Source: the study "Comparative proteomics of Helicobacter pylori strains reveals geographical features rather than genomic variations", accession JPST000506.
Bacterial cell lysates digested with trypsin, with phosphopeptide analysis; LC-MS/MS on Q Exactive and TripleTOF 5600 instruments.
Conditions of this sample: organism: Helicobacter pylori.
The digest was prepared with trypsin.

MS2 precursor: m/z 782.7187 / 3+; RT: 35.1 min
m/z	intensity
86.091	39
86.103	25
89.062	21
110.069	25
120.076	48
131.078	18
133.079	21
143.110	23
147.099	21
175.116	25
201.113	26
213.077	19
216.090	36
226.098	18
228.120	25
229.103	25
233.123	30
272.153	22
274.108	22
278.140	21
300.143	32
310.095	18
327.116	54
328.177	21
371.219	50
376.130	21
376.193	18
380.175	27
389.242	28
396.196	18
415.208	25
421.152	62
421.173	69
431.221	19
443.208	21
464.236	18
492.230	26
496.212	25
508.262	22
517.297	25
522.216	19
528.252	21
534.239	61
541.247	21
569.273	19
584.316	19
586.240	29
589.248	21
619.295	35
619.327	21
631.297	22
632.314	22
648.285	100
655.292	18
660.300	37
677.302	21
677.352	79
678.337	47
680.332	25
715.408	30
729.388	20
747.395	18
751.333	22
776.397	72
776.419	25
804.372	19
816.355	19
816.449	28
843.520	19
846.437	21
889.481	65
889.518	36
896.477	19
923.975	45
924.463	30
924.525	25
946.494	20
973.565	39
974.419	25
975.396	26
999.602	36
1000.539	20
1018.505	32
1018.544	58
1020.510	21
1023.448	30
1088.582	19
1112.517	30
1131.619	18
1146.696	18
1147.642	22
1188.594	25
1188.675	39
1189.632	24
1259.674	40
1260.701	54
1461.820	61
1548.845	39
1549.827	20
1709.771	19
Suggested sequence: (+57.02)-TFDLNPNDIAGLELVC(+57.02)QTLR [35%]; something else [65%]
Ions assigned: 175.116 [y1]; 421.173 [b3]; 660.300 [y5-NH3]; 677.352 [y5]; 776.419 [y6]; 889.481 [y7]; 974.419 [b8]; 1000.539 [y8-H2O]; 1018.544 [y8]; 1131.619 [y9]; 1259.674 [y11]